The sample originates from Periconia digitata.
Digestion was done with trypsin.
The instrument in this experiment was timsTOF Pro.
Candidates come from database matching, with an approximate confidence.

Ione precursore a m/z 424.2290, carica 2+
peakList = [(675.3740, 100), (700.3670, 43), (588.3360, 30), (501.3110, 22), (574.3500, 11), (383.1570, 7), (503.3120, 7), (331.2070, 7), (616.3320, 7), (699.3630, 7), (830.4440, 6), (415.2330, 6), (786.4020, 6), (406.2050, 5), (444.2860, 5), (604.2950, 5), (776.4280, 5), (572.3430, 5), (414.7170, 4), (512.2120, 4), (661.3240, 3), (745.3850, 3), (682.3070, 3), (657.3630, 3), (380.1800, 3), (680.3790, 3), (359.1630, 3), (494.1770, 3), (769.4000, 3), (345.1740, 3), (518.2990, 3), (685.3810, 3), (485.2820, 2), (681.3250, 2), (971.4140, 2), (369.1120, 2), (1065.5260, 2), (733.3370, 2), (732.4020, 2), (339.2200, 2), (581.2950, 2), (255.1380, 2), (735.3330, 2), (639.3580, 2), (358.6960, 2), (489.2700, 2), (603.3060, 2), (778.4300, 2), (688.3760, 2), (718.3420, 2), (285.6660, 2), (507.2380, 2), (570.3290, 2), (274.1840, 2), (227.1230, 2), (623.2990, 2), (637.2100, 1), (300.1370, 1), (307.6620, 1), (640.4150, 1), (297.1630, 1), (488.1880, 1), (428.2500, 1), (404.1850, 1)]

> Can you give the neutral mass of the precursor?
846.443 Da; that is (m/z − 1.00728) times 2.

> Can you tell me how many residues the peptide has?
The peptide is 9 residues long.

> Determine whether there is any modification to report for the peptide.
The answer is no.

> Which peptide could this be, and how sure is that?
ATSSGIVGR
Match confidence: very strong

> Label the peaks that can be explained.
331.2070 is y3, 444.2860 is y4, 501.3110 is y5, 588.3360 is y6, 675.3740 is y7, 776.4280 is y8, 404.1850 is b5, 616.3320 is b7, 570.3290 is y6-H2O, 285.6660 is y6-H2O^2, 657.3630 is y7-H2O, 415.2330 is parent-H2O^2, 345.1740 is int SSGI

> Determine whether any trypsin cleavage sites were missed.
Missed cleavages: none.

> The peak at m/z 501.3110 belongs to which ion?
The signal at m/z 501.3110 is annotated y5: the last 5 residues (GIVGR), charge 1+.

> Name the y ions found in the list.
y3, y4, y5, y6, y7 and y8.